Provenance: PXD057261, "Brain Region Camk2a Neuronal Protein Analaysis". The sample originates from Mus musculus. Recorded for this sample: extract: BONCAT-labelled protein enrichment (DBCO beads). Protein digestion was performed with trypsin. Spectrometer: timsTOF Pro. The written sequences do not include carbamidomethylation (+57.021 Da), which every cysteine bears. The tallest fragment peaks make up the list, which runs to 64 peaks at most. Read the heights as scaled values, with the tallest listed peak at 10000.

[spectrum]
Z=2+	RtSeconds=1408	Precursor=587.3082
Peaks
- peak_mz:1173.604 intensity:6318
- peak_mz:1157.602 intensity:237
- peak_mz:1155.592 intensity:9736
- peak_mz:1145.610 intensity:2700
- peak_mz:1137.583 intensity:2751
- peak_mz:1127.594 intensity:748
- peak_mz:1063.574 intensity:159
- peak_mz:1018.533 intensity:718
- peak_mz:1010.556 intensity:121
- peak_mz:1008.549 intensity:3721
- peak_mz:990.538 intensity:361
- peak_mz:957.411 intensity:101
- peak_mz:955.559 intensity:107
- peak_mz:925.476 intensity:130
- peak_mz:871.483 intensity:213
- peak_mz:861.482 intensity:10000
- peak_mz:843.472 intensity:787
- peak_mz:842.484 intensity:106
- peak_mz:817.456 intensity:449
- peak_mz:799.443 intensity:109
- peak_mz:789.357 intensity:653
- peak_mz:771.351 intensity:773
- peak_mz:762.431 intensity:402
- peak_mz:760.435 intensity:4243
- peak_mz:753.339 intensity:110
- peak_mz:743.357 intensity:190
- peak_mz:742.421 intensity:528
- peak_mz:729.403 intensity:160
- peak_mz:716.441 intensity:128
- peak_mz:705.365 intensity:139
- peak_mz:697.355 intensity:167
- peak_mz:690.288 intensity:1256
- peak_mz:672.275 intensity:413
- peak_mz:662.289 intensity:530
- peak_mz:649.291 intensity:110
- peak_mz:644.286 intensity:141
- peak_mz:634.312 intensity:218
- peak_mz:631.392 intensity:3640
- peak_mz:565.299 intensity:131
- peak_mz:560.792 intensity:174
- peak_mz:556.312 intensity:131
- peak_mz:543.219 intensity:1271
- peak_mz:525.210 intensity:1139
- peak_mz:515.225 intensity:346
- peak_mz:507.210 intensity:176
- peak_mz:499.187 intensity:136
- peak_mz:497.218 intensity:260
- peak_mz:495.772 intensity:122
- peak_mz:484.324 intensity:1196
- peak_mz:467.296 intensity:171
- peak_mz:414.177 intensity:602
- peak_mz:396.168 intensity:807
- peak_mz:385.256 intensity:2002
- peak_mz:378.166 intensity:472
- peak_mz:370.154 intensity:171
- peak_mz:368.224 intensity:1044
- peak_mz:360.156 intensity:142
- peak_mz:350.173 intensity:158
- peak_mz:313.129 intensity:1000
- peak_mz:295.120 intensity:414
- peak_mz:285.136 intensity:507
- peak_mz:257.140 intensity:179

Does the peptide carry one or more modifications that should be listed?
Yes, modified as follows: formylation on the N-terminus.

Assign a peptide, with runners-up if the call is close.
(fo)-HFTEFVPLR
Assignment confidence: 0.90

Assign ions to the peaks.
861.482 is y7 | 1173.604 is p | 760.435 is y6 | 1008.549 is y8 | 631.392 is y5 | 385.256 is y3 | 543.219 is b4 | 690.288 is b5 | 484.324 is y4 | 525.210 is b4-H2O | 313.129 is b2 | 396.168 is b3-H2O | 843.472 is y7-H2O | 771.351 is b6-H2O | 789.357 is b6 | 414.177 is b3 | 662.289 is a5 | 742.421 is y6-H2O | 285.136 is a2 | 378.166 is FTE internal | 295.120 is b2-H2O | 672.275 is b5-H2O | 990.538 is y8-H2O | 515.225 is a4 | 467.296 is y4-NH3 | 360.156 is FTE-H2O internal | 495.772 is y8-H2O^2